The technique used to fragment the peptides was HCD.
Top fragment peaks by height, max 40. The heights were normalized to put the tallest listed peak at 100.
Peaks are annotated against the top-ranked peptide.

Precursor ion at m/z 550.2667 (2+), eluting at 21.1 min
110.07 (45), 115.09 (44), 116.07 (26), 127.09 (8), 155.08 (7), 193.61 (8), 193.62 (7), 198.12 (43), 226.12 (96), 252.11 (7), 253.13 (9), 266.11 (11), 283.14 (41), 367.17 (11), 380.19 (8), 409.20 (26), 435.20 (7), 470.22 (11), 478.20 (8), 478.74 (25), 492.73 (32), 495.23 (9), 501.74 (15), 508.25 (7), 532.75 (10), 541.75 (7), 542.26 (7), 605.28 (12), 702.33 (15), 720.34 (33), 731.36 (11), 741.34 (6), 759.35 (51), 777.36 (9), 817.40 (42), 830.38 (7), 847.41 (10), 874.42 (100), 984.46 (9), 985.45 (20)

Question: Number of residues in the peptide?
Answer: It contains 11 residues.

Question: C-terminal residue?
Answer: Proline (P).

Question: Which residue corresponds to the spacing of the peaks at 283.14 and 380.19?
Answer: Here the gap is 97.05, a match for proline (P) with its residue mass of 97.05.

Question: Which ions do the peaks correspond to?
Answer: imm(H) = 110.07 | y1 = 116.07 | internal-GP-CO = 127.09 | internal-GP = 155.08 | a2 = 198.12 | b2 = 226.12 | internal-GGH = 252.11 | y2 = 253.13 | b3-NH3 = 266.11 | b3 = 283.14 | y4 = 367.17 | b4 = 380.19 | y8(2+) = 409.20 | y5-NH3 = 478.20 | b10(2+) = 492.73 | y5 = 495.23 | y10(2+) = 501.74 | internal-PPQQG = 508.25 | precursor-NH3(2+) = 541.75 | precursor-NH3(2+)+i = 542.26 | internal-PQQGGH = 605.28 | y7 = 720.34 | y8 = 817.40 | b9-NH3 = 830.38 | b9 = 847.41 | y9 = 874.42 | b10 = 984.46 | y10-NH3 = 985.45

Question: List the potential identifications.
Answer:
1. PQGPPQQGGHP | 0.99